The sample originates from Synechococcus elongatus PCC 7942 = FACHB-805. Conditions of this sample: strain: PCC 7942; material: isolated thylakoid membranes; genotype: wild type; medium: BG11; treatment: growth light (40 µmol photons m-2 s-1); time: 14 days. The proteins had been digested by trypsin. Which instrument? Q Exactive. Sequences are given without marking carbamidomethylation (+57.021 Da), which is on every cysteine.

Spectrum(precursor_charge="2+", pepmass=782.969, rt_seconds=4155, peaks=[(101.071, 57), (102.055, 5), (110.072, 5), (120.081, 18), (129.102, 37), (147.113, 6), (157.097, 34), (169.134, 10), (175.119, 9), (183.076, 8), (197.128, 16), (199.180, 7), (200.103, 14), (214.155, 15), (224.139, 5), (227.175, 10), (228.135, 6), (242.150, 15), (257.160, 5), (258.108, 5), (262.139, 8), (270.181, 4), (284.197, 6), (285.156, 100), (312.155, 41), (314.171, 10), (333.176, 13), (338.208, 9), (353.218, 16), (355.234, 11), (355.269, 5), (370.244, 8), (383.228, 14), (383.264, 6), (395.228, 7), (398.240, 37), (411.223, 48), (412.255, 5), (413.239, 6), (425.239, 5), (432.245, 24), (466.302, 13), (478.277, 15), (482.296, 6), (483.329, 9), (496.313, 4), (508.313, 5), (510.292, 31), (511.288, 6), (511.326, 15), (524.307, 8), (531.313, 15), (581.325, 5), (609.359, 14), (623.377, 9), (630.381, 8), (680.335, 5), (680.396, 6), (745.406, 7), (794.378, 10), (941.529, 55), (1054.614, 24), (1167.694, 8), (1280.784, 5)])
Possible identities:
1. GVQLLLPVDVVVADK (99%)
PTMs: none
Formula: C72H125N17O21
Observed mass: 1563.923 Da
Residues the ladder does not order: G1-V2, P7-V8
Marked peaks:
101.071	Q immonium
129.102	a2
147.113	y1
157.097	b2
169.134	PV-CO internal
197.128	PV internal
199.180	LL-CO internal
214.155	QL-CO internal
227.175	LL internal
228.135	VQ internal
242.150	QL internal
257.160	a3
262.139	y2
270.181	VVA internal
285.156	b3
312.155	PVD internal
314.171	VDV internal
333.176	y3
355.234	QLL internal
370.244	a4
398.240	b4
411.223	PVDV internal
413.239	VDVV internal
425.239	LPVD internal
432.245	y4
483.329	a5
510.292	PVDVV internal
511.326	b5
531.313	y5
609.359	PVDVVV internal
630.381	y6
745.406	y7
941.529	y9
1054.614	y10
1167.694	y11
1280.784	y12